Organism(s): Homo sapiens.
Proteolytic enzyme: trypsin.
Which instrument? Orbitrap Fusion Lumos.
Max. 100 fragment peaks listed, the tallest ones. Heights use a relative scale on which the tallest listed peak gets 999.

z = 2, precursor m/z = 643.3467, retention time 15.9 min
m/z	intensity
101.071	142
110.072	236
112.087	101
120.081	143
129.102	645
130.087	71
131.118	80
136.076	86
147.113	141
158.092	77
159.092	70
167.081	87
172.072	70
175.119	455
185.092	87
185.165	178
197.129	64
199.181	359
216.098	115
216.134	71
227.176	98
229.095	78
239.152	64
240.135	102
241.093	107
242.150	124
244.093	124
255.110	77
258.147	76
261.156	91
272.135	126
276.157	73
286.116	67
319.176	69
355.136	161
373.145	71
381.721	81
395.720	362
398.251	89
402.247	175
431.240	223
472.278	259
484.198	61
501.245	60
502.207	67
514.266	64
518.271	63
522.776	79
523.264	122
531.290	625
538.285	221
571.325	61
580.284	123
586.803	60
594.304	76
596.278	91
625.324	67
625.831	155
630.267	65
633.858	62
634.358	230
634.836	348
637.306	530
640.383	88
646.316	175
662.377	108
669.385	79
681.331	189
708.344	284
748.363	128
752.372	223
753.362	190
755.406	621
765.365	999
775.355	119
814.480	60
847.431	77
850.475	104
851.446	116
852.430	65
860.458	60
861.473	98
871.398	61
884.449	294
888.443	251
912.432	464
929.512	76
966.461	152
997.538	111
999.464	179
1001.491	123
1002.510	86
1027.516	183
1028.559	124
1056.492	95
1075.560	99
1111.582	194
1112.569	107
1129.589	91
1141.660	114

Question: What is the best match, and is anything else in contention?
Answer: LQRLEDELNR
Reliability: 99%

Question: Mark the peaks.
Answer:
175.119  y1+
402.247  y3+
531.290  y4+
646.316  y5+
775.355  y6+
888.443  y7+
522.776  y8++
586.803  y9++
242.150  b2+
398.251  b3+
640.383  b5+
755.406  b6+
884.449  b7+
997.538  b8+
1111.582  b9+
158.092  y1-NH3+
272.135  y2-NH3+
514.266  y4-NH3+
1027.516  y8-NH3+
634.836  p-NH3++
101.071  imm. Q
112.087  imm. R-NH3

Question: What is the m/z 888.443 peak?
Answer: You are looking at y7+ at m/z 888.443, which corresponds to the last 7 residues (LEDELNR), charge 1+.